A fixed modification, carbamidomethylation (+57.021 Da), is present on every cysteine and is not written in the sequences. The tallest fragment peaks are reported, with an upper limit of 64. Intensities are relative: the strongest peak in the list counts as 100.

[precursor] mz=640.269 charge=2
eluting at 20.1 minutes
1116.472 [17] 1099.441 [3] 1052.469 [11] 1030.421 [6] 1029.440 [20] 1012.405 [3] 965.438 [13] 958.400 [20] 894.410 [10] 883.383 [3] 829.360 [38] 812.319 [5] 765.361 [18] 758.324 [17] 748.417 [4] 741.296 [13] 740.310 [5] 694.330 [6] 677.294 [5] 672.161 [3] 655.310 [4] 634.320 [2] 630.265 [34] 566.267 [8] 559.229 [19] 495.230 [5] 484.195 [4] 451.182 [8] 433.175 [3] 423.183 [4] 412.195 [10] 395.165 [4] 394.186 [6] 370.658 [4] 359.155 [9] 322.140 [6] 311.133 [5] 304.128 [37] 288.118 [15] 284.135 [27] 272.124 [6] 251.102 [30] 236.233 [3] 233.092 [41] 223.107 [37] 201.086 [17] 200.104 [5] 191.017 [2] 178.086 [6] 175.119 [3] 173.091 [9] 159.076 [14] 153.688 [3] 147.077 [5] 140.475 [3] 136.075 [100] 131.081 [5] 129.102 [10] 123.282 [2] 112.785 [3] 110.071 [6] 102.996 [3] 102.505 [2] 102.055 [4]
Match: YSAEAQAM[Oxidation]QHQ [almost certain]
Modifications: oxidation on M8
Protein: Mucin-5B (MUC5B, Q9HC84)
Residues: 5691-5701
Order not shown by the fragments: none
Annotation:
m/z 136.075: Imm-Y
m/z 233.092: b2-H2O
m/z 829.360: y7
m/z 304.128: b3-H2O
m/z 223.107: a2
m/z 630.265: y5
m/z 251.102: b2
m/z 284.135: y2
m/z 958.400: y8
m/z 1029.440: y9
m/z 559.229: y4
m/z 765.361: y7-CH4SO
m/z 201.086: internal AE
m/z 758.324: y6
m/z 1116.472: y10
m/z 288.118: internal SAE
m/z 159.076: internal SA
m/z 965.438: y9-CH4SO
m/z 741.296: y6-NH3
m/z 1052.469: y10-CH4SO
m/z 894.410: y8-CH4SO
m/z 412.195: y3
m/z 359.155: internal SAEA
m/z 173.091: internal AE-CO
m/z 451.182: b4
m/z 566.267: y5-CH4SO
m/z 394.186: y3-H2O
m/z 694.330: y6-CH4SO
m/z 322.140: b3
m/z 272.124: internal AEA
m/z 110.071: Imm-H
m/z 131.081: internal SA-CO
m/z 200.104: internal AQ
m/z 495.230: y4-CH4SO
m/z 147.077: y1
m/z 423.183: a4
m/z 395.165: y3-NH3
m/z 102.055: Imm-E
m/z 484.195: internal AM[Oxidation]QH
m/z 433.175: b4-H2O
m/z 1012.405: y9-NH3
m/z 1099.441: y10-NH3

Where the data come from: Species: Homo sapiens. Peptides were fragmented with HCD.